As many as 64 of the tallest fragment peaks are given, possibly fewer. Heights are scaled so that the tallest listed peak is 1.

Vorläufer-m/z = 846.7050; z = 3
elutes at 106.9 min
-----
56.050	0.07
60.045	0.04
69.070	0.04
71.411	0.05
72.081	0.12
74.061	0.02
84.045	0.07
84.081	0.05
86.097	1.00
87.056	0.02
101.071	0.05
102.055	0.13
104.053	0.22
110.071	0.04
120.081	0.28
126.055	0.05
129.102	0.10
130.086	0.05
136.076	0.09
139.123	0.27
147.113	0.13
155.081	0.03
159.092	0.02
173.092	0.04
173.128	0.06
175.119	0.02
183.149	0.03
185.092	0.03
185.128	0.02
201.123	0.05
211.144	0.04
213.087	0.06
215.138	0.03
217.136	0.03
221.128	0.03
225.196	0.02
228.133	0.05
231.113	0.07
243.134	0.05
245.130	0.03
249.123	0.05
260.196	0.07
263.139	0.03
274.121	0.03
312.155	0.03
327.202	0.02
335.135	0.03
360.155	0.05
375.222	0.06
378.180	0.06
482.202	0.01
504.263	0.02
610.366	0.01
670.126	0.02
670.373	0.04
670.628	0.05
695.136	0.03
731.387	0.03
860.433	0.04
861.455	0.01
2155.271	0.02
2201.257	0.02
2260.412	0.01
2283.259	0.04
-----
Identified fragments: 147.113 y(1), 74.061 y(1)++, 260.196 y(2), 375.222 y(3), 504.263 y(4), 731.387 y(6), 860.433 y(7), 173.092 b(2), 129.102 y(1)-H2O, 130.086 y(1)-NH3, 155.081 b(2)-H2O, 60.045 immonium S, 84.045 immonium E-H2O, 84.081 immonium K-NH3, 86.097 immonium L/I, 87.056 immonium N, 102.055 immonium E, 104.053 immonium M
First choice: ATEDGEEDEEMIESIENLEDLK
Match confidence: very likely, 90%
Elemental formula: C103H164N24O48S
Protein: DNA replication licensing factor MCM2 (MCM2, P49736)
Residues: 157-178
Protein's organism: Homo sapiens

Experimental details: The sample was obtained from Homo sapiens. Proof-of-concept study creating L-DOPA-containing peptides by enzymatic tyrosinase conversion of a whole-proteome digest, to support detection of L-DOPA misincorporation into proteins. A pooled digest of untreated SH-SY5Y neuroblastoma cells was analysed unconverted and after tyrosinase conversion at three enzyme-to-peptide ratios. Experimental condition: strain: SH-SY5Y; material: cell lysate tryptic digest (pooled, untreated cells); treatment: none (unconverted control digest); dose: none. Proteins were cut into peptides with trypsin. The instrument used was Q Exactive.